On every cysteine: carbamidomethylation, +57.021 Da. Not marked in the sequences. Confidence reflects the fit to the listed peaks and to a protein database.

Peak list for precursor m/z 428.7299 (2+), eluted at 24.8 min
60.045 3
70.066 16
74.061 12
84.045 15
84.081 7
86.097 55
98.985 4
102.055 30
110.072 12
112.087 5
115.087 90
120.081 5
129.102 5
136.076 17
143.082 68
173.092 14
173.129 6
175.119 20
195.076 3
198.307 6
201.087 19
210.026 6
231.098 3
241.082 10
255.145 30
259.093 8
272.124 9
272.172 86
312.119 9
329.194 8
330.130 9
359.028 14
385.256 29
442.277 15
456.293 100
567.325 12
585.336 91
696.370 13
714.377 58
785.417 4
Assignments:
175.119  y1
272.172  y2
385.256  y3
456.293  y4
585.336  y5
714.377  y6
785.417  y7
143.082  b2
272.124  b3
255.145  y2-NH3
567.325  y5-H2O
696.370  y6-H2O
115.087  a2
173.092  int(AE-CO)
201.087  int(AE)
231.098  int(EE-CO)
241.082  int(EE-H2O)
259.093  int(EE)
312.119  int(AEE-H2O)
330.130  int(AEE)
70.066  imm. P
84.045  imm. E-H2O
86.097  imm. L/I
102.055  imm. E
112.087  imm. R-NH3
First choice: AAEEALPR (almost certain)
Precursor mass error: +0.3 ppm
Share of listed intensity explained: 87%
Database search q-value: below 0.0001
Measured neutral mass: 855.445 Da
Order not fixed by the main ion series: none

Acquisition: The sample is from Schistosoma mansoni. Recorded for this sample: material: esophageal fragment; time: adult, 45 days after mouse infection. Digest: trypsin.